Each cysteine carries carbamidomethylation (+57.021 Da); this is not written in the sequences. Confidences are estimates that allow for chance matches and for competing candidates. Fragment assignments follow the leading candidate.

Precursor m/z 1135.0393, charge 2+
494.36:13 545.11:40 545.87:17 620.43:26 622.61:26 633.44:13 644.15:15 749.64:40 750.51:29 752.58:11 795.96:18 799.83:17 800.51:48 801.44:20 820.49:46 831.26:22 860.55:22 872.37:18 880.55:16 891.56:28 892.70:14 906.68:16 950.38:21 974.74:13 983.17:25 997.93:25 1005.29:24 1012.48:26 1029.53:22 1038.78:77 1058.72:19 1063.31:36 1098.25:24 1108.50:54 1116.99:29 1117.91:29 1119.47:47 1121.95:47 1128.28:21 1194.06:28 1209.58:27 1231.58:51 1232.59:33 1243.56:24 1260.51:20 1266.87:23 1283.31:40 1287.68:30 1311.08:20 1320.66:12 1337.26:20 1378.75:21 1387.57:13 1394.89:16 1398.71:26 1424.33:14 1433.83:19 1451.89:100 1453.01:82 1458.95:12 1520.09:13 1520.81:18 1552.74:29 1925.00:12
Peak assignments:
- 620.43: y5
- 749.64: y6
- 820.49: y7
- 891.56: y8
- 1038.78: y9
- 633.44: y11++
- 1394.89: y12
- 1451.89: y13
- 545.11: b4
- 1231.58: b11
- 1378.75: b12
- 1520.81: b14
- 1433.83: y13-H2O
- 800.51: b7-H2O
- 801.44: b7-H2O iso1
- 892.70: y8 iso1
- 1232.59: b11 iso1
- 1453.01: y13 iso1
Best hit: (ac)-MEELSSVGEQVFAAECILSK [probable, 90%]
Modified residues: acetylation on the N-terminus
Formula: C97H157N23O35S2
Theoretical neutral mass: 2268.0654 Da
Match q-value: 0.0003
Measured neutral mass: 2268.064 Da
Order taken from the database: M1-L4, S5-V7, Q10-V11, C16-K20

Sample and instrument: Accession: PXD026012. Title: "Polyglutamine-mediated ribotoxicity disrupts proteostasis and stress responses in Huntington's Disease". Species listed for the study: Homo sapiens and Mus musculus. Polysome or detergent-resistant aggregate proteins precipitated with methanol-chloroform, reduced, alkylated and trypsin digested in urea. Peptides were separated by nanoLC on a C18 EASY-Spray column and analysed by data-dependent MS/MS on a Q Exactive Plus or Orbitrap Elite. Sample details: method: CID, ion trap MS/MS peak list (MaxQuant). Proteins were proteolysed with trypsin. Fragments were measured at unit resolution, so match them within 0.5 m/z.